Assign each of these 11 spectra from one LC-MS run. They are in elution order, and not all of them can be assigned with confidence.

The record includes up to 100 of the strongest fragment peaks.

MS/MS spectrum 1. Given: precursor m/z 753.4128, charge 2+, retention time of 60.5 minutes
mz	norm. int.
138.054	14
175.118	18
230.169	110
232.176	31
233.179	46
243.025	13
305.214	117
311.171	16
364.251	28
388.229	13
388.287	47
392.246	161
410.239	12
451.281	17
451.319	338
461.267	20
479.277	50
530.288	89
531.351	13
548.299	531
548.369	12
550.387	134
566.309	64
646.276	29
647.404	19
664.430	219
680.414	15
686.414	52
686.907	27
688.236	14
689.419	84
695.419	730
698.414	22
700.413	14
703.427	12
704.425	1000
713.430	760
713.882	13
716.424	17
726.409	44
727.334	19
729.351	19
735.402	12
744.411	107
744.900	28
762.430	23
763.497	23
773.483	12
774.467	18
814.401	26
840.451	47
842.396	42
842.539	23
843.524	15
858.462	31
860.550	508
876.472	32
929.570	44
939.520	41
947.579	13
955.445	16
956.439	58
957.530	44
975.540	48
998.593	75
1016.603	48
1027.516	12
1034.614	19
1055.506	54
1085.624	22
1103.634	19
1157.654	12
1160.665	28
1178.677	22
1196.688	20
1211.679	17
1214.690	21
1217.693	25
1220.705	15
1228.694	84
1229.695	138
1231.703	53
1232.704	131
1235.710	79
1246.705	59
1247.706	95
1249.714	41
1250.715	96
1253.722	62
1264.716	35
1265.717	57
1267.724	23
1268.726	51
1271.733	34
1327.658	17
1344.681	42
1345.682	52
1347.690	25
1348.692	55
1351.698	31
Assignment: [TMTpro]-SSS[Phospho]PVNVK[TMTpro]
Est. probability: 98%
Not ruled out: none close
Peak labels:
tag ion 305.214
int(PVN) 311.171
a1 364.251
b1 392.246
int(PVNV) 410.239
a2 451.281
y1 451.319
b2-H2O 461.267
b2 479.277
b3-H3PO4 548.299
y2 550.387
b3 646.276
y3-NH3 647.404
y3 664.430
precursor-H3PO4^2 704.425
precursor-H2O^2 744.411
precursor-NH3^2 744.900
y4 763.497
a5 814.401
b5 842.396
y5-NH3 843.524
b6-H3PO4 858.462
y5 860.550
y6-H3PO4 929.570
b6 956.439
b7-H3PO4 957.530
y7-H3PO4 1016.603
a7 1027.516
b7 1055.506

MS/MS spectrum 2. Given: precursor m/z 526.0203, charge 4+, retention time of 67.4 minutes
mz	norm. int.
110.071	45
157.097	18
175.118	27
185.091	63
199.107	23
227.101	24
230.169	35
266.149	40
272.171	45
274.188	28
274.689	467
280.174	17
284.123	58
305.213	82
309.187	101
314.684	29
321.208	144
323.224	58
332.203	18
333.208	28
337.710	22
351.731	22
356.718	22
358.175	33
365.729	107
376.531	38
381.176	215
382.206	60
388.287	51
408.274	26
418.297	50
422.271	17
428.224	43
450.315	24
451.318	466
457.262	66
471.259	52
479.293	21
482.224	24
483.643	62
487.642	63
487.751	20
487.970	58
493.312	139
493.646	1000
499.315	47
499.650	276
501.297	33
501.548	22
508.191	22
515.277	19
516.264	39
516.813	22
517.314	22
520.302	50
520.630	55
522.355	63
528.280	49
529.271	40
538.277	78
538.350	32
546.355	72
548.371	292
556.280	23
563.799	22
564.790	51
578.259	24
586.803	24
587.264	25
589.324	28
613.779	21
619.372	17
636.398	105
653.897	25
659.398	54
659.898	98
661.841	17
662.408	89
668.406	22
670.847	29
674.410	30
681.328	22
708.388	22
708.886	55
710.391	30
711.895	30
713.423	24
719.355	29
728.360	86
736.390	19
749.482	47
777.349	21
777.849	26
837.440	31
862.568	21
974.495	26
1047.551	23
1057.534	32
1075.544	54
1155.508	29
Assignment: [TMTpro]-SQS[Phospho]FTHTPPADPK[TMTpro]
Est. probability: 65%
Not ruled out: [TMTpro]-SQSFT[Phospho]HTPPADPK[TMTpro] 20%; [TMTpro]-SQSFTHT[Phospho]PPADPK[TMTpro] 5%
Peak labels, assuming the first:
immonium H 110.071
int(PPA) 266.149
y2^2 274.689
int(PAD) 284.123
tag ion 305.213
y3^2 332.203
int(PPAD) 381.176
y1 451.318
b6-H3PO4^2 487.751
b2 520.302
b7-H3PO4^2 538.277
y2 548.371
b7-H2O^2 578.259
b8-H3PO4^2 586.803
b7^2 587.264
b3-H3PO4 589.324
b10-H3PO4^2 670.847
b11-H3PO4^2 728.360
b4-H3PO4 736.390
b11^2 777.349
b11^2 isotope 777.849
b5-H3PO4 837.440
b6-H3PO4 974.495
b7-H3PO4 1075.544
b7-H2O 1155.508

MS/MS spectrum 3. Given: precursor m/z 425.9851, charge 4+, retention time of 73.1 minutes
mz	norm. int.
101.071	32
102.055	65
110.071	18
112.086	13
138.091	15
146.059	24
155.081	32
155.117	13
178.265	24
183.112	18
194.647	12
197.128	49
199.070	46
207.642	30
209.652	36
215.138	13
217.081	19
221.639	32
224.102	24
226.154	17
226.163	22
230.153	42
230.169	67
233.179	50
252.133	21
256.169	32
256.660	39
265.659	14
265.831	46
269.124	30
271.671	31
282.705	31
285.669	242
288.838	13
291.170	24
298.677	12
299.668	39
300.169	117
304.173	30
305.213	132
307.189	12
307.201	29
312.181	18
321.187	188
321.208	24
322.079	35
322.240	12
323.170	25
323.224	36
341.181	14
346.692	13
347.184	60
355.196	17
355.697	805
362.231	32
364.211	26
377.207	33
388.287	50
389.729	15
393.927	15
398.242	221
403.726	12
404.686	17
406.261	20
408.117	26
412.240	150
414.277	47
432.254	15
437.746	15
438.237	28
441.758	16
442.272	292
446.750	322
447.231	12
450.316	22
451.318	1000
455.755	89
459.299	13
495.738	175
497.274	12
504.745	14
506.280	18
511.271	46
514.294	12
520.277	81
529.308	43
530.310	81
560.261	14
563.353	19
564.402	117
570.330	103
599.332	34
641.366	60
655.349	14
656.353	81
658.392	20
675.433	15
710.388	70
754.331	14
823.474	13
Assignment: [TMTpro]-HQAS[Phospho]ISELK[TMTpro]
Est. probability: 99%
Not ruled out: none close
Peak labels:
immonium Q 101.071
immonium E 102.055
immonium H 110.071
int(SE-H2O) 199.070
int(SE) 217.081
b1^2 221.639
y1^2 226.163
y2^2 282.705
b2^2 285.669
tag ion 305.213
b3-H2O^2 312.181
b3^2 321.187
b4-H3PO4^2 355.697
b4^2 404.686
b5-H3PO4^2 412.240
a1 414.277
b1 442.272
y1 451.318
b6-H3PO4^2 455.755
b6-H2O^2 495.738
b6^2 504.745
b7-H3PO4^2 520.277
b7-H2O^2 560.261
y2 564.402
b2 570.330
b3 641.366
y3-H2O 675.433
b4-H3PO4 710.388
b5-H3PO4 823.474

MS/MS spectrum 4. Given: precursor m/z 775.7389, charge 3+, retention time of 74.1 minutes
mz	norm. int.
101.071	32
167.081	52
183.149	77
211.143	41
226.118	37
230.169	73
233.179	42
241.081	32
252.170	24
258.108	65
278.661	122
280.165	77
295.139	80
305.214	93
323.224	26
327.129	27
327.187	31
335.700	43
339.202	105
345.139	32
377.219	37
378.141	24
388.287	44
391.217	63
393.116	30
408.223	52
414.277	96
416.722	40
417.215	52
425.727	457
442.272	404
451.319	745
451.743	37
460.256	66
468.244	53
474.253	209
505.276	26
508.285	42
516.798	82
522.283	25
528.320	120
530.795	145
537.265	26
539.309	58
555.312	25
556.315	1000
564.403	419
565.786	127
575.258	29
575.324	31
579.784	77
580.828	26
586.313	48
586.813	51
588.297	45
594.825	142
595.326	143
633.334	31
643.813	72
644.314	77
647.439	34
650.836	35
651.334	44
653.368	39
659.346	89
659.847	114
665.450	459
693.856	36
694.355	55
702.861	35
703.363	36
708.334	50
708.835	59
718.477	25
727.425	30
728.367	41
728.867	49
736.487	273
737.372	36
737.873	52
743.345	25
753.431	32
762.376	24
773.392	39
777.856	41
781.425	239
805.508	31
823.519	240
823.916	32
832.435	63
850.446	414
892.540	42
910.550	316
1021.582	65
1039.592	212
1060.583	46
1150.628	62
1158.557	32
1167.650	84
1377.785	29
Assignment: [TMTpro]-HNPQS[Phospho]PLQESSATLK[TMTpro]
Est. probability: 99%
Not ruled out: none close
Peak labels:
immonium Q 101.071
int(PL-CO) 183.149
int(PL) 211.143
int(PQ) 226.118
int(QE) 258.108
b2^2 278.661
tag ion 305.214
int(QES-H2O) 327.129
b3^2 327.187
int(PLQ) 339.202
int(QES) 345.139
int(S[Phospho]PL) 378.141
b4^2 391.217
int(PQS[Phospho]) 393.116
a1 414.277
b5-H3PO4^2 425.727
b1 442.272
y1 451.319
int(PLQE) 468.244
b6-H3PO4^2 474.253
a2 528.320
b7-H3PO4^2 530.795
b2 556.315
y2 564.403
y8-H2O^2 575.324
b7^2 579.784
b8-H3PO4^2 594.825
b8-H3PO4^2 isotope 595.326
b8^2 643.813
b8^2 isotope 644.314
y3-H2O 647.439
b3 653.368
b9-H3PO4^2 659.346
b9-H3PO4^2 isotope 659.847
y3 665.450
b10-H3PO4^2 702.861
b10-H3PO4^2 isotope 703.363
b9^2 708.334
b9^2 isotope 708.835
y4-H2O 718.477
y4 736.487
a4 753.431
b4 781.425
y5-H2O 805.508
y5 823.519
b5-H3PO4 850.446
y6-H2O 892.540
y6 910.550
y7-H2O 1021.582
y7 1039.592
b7-H3PO4 1060.583
y8-NH3 1150.628
b7 1158.557
y8 1167.650
y10 1377.785

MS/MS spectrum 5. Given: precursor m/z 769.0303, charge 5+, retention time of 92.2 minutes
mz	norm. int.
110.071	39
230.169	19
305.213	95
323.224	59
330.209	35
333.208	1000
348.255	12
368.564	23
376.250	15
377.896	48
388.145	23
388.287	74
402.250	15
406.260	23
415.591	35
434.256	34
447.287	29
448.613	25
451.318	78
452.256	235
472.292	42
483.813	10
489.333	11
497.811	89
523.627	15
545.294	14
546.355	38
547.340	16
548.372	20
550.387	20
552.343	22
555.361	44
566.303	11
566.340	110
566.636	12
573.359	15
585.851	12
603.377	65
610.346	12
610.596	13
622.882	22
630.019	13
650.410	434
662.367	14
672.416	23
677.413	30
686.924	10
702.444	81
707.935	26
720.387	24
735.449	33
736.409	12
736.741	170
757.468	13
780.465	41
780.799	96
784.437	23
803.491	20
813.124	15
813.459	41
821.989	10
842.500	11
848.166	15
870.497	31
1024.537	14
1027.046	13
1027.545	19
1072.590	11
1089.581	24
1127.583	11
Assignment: [TMTpro]-AAVGVTGNDITTPPNK[TMTpro]EPPPS[Phospho]PEK[TMTpro]K[TMTpro]
Est. probability: 85%
Not ruled out: none close
Peak labels:
tag ion 305.213
a1 348.255
b1 376.250
b2 447.287
y1 451.318
b3 546.355
y4^2 555.361
y9^3 566.303
y9^3 isotope 566.636
b4 603.377
y7-H3PO4^2 686.924
b5 702.444
y8-H3PO4^2 735.449
y8^2 784.437
b6 803.491
y13^3 813.124
y13^3 isotope 813.459
b7-H2O 842.500
b9 1089.581

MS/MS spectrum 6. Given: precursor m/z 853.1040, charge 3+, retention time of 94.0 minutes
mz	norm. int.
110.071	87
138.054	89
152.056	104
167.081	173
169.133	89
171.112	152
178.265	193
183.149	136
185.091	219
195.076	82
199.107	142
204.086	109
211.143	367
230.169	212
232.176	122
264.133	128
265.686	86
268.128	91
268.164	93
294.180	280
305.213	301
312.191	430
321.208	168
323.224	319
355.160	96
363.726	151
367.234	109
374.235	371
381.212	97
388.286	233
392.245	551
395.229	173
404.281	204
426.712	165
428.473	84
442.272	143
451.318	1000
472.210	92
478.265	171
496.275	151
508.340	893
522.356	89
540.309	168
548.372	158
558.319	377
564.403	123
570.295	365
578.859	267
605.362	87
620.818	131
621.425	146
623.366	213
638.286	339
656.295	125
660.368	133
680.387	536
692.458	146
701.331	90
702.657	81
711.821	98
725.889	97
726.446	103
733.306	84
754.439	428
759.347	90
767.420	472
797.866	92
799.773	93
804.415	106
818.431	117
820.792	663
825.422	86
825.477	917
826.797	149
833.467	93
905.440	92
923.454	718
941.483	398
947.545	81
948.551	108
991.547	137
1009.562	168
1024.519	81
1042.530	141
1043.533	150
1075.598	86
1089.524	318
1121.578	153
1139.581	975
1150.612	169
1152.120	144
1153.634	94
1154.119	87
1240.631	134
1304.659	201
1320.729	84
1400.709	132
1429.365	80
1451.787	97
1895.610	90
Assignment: [TMTpro]-S[Phospho]PSPVAPSPLTPTSSSGDGK[TMTpro]
Est. probability: 80%
Not ruled out: [TMTpro]-SPS[Phospho]PVAPSPLTPTSSSGDGK[TMTpro] 15%
Peak labels, assuming the first:
int(PS-H2O) 167.081
int(VA) 171.112
int(PL-CO) 183.149
int(PS) 185.091
int(TP) 199.107
int(PL) 211.143
int(PVA) 268.164
tag ion 305.213
y3^2 312.191
int(PSPV) 381.212
int(PSPL) 395.229
y1 451.318
b1 472.210
int(PSPLT) 496.275
y2 508.340
b3-H3PO4 558.319
y9^2 570.295
y3-H2O 605.362
y10^2 620.818
y3 623.366
b3-H2O 638.286
b3 656.295
y4 680.387
y12^2 725.889
b5-H3PO4 754.439
y5 767.420
b6-H3PO4 825.477
b6-H2O 905.440
b6 923.454
y7 941.483
b8-H3PO4 1009.562
y8-H2O 1024.519
y8 1042.530
y8 isotope 1043.533
b8-H2O 1089.524
y9-H2O 1121.578
y9 1139.581
y10 1240.631
b11-H2O 1400.709

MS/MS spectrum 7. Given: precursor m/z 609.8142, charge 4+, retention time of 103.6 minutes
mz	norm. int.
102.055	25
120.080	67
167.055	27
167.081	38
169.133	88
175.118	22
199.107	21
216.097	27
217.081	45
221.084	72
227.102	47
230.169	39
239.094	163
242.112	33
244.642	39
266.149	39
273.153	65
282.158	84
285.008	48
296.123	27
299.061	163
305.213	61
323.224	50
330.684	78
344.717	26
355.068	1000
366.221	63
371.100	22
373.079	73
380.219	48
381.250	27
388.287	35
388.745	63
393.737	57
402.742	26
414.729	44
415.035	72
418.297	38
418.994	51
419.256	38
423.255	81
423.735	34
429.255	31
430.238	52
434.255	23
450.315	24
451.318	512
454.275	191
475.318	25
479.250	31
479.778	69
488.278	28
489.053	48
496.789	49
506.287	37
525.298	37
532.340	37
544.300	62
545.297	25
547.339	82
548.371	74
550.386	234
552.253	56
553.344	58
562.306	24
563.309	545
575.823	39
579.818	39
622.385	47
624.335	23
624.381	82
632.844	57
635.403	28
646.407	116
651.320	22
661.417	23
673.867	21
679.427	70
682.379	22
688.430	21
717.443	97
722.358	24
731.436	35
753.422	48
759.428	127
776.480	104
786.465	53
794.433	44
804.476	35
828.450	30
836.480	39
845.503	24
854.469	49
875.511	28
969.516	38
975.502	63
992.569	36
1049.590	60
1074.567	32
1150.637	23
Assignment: [TMTpro]-NSGPVSEVNTGFS[Phospho]PEVK[TMTpro]
Est. probability: 99%
Not ruled out: none close
Peak labels:
immonium E 102.055
immonium F 120.080
int(SGP) 242.112
tag ion 305.213
y4^2 388.745
b1 419.256
y5-H3PO4^2 423.255
y1 451.318
b2-H2O 488.278
y6-H3PO4^2 496.789
b2 506.287
y7-H3PO4^2 525.298
b3-H2O 545.297
y2 550.386
b3 563.309
y8-H3PO4^2 575.823
y9-H3PO4^2 632.844
y3-H2O 661.417
y3 679.427
y10-H3PO4^2 682.379
y10-H2O^2 722.358
a5 731.436
b5 759.428
y4 776.480
b6-H2O 828.450
y5-H3PO4 845.503
b7 975.502
y6-H3PO4 992.569
y7-H3PO4 1049.590
b8 1074.567
y8-H3PO4 1150.637

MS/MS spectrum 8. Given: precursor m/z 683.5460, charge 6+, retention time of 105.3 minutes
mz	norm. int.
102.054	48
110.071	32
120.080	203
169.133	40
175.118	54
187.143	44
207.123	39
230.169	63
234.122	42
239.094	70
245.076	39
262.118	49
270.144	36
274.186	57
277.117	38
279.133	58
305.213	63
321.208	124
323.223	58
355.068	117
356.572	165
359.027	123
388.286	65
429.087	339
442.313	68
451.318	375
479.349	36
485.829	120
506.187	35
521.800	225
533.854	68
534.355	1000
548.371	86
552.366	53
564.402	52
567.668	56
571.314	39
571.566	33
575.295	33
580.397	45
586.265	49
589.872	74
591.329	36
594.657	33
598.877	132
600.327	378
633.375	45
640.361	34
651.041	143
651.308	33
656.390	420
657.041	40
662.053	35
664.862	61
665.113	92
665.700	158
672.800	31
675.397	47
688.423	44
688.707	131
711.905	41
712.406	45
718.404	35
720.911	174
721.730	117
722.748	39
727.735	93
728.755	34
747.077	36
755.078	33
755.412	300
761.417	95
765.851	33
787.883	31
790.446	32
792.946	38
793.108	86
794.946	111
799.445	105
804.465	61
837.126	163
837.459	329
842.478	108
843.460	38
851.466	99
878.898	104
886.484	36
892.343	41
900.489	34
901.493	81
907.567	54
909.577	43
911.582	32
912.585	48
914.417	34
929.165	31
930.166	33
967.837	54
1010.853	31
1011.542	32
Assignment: [TMTpro]-VTRPNTS[Phospho]PEK[TMTpro]PVSVTINFEDEPSK[TMTpro]K[TMTpro]
Est. probability: 85%
Not ruled out: [TMTpro]-VTRPNT[Phospho]SPEK[TMTpro]PVSVTINFEDEPSK[TMTpro]K[TMTpro] 10%
Peak labels, assuming the first:
immonium E 102.054
immonium F 120.080
int(NF-CO) 234.122
int(ED) 245.076
int(NF) 262.118
int(FE) 277.117
tag ion 305.213
y4^3 356.572
y2^2 442.313
y1 451.318
y3^2 485.829
int(NFED) 506.187
b7-H3PO4^2 521.800
y4^2 534.355
y5-H2O^2 589.872
y5^2 598.877
b10^3 600.327
y6^2 656.390
b12^3 665.700
y7-H2O^2 711.905
y7-H2O^2 isotope 712.406
y7^2 720.911
b14^3 727.735
b15^3 761.417
b17^3 837.126
b17^3 isotope 837.459
y9^2 851.466
b19^3 929.165

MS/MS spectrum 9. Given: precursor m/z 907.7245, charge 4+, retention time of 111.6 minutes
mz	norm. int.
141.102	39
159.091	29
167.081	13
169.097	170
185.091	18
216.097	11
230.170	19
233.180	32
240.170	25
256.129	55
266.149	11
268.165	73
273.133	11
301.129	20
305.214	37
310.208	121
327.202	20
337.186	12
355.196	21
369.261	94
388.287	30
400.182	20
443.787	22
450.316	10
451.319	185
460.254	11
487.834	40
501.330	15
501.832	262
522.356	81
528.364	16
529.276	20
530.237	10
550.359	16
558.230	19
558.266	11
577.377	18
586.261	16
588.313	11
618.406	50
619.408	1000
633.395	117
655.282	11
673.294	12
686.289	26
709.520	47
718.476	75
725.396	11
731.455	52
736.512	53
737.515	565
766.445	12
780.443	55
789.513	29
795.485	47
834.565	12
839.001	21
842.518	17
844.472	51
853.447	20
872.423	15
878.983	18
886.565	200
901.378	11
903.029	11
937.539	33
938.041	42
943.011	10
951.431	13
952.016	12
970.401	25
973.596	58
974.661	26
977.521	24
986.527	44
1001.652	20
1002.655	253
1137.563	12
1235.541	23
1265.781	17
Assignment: [TMTpro]-K[TMTpro]PPAPPS[Phospho]PVQSQS[Phospho]PSTNWSPAVPAK[TMTpro]
Est. probability: 85%
Not ruled out: [TMTpro]-K[TMTpro]PPAPPS[Phospho]PVQS[Phospho]QSPSTNWSPAVPAK[TMTpro] 5%
Peak labels, assuming the first:
int(PA-CO) 141.102
immonium W 159.091
int(PS-H2O) 167.081
int(PA) 169.097
int(PS) 185.091
int(QS) 216.097
int(SPA) 256.129
int(PPA) 266.149
int(PAV) 268.165
int(NW-CO) 273.133
int(NW) 301.129
tag ion 305.214
y3^2 310.208
int(SPAV) 355.196
b1^2 369.261
int(PSTN) 400.182
y6^2 443.787
y1 451.319
int(PPAPP) 460.254
b4^2 501.832
y2 522.356
b5^2 550.359
int(PPS[Phospho]PV) 558.230
int(PSTNW) 586.261
y3 619.408
b7-H3PO4^2 633.395
int(PSTNWS) 673.294
int(PPS[Phospho]PVQ) 686.289
a1 709.520
y4 718.476
b9-H3PO4^2 731.455
b1 737.515
b9^2 780.443
y5 789.513
b10-H3PO4^2 795.485
b2 834.565
b11-H3PO4^2 839.001
b10^2 844.472
b11-H2O^2 878.983
y6 886.565
b12-H3PO4^2 903.029
b12-H2O^2 943.011
b12^2 952.016
y7 973.596
a4 974.661
b13-H3PO4^2 986.527
b4 1002.655
b7-H3PO4 1265.781

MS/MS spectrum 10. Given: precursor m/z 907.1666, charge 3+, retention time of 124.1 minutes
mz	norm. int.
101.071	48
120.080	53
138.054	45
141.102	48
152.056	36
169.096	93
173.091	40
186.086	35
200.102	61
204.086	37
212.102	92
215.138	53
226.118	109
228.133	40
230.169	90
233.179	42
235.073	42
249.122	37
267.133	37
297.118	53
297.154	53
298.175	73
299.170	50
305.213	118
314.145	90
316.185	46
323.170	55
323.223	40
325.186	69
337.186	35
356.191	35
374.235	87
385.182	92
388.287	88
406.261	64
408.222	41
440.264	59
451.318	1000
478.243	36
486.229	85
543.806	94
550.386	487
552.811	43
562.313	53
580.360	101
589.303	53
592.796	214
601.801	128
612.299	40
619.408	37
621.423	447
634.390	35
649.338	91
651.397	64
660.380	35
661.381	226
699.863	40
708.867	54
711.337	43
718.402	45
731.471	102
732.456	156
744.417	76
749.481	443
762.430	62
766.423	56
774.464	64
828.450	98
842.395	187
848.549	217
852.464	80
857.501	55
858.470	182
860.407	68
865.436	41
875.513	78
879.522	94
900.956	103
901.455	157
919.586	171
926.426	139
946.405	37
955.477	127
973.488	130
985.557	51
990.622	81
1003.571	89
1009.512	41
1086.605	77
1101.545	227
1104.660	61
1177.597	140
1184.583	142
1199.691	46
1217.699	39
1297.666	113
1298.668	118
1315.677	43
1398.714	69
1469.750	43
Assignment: [TMTpro]-TSS[Phospho]VTLQTITAQNAAVQAVK[TMTpro]
Est. probability: 60%
Not ruled out: [TMTpro]-TS[Phospho]SVTLQTITAQNAAVQAVK[TMTpro] 35%
Peak labels, assuming the first:
immonium Q 101.071
int(TA) 173.091
int(NA) 186.086
int(AQ) 200.102
int(TL) 215.138
int(VQ) 228.133
int(TIT-H2O) 298.175
int(AVQ) 299.170
tag ion 305.213
int(AQN) 314.145
int(TIT) 316.185
int(NAAV) 356.191
int(AQNA) 385.182
b1 406.261
y1 451.318
y2 550.386
b3-H3PO4 562.313
y3 621.423
b4-H3PO4 661.381
y4-H2O 731.471
y4-NH3 732.456
y4 749.481
b5-H3PO4 762.430
b5-H2O 842.395
y5 848.549
b5 860.407
b6-H3PO4 875.513
y6 919.586
b6-H2O 955.477
b6 973.488
y7 990.622
b7-H3PO4 1003.571
b7 1101.545
y8 1104.660
b8-H2O 1184.583
b9-H3PO4 1217.699
b9-H2O 1297.666
b9-H2O isotope 1298.668
b9 1315.677
b10-H2O 1398.714
b11-H2O 1469.750

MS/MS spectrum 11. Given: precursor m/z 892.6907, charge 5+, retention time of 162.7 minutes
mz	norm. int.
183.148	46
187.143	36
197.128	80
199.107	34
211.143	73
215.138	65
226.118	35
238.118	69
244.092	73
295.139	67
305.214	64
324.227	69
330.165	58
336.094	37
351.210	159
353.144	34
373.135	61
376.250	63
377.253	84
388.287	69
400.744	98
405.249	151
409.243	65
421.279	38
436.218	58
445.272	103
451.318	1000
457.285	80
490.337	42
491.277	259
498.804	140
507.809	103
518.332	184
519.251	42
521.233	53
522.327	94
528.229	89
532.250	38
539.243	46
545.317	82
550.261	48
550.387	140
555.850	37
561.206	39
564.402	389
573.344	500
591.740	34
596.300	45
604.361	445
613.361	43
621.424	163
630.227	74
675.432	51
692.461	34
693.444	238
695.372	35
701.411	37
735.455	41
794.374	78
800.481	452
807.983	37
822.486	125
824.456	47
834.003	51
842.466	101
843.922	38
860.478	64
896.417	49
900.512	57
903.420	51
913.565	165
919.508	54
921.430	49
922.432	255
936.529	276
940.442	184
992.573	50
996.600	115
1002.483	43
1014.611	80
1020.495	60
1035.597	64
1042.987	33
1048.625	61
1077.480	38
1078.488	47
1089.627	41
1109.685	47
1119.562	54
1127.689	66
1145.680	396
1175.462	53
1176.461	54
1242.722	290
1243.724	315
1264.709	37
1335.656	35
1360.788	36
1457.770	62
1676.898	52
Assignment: [TMTpro]-AS[Phospho]PATQPPPLLPPSTPGPDATVVGSAPTPLLPPSATAAVK[TMTpro] with an M+2 precursor
Est. probability: 90%
Not ruled out: none close
Peak labels:
tag ion 305.214
int(PLL) 324.227
int(S[Phospho]PA) 336.094
b1 376.250
int(PPPL) 405.249
int(PTPL) 409.243
int(PPLL) 421.279
b2-H3PO4 445.272
y1 451.318
int(PPPLL) 518.332
int(PTPLL) 522.327
int(PGPDAT) 539.243
y2 550.387
y9^2 573.344
b4-H3PO4 613.361
y3 621.424
y4-NH3 675.432
y4 692.461
b5-H2O 794.374
y14^2 834.003
b6-H3PO4 842.466
b6-H2O 922.432
b6 940.442
y8 1048.625
y9 1145.680
b11 1457.770

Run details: Conditions of this sample: fraction: 1. The peptides come from proteins digested with trypsin. Fragmentation mode: HCD.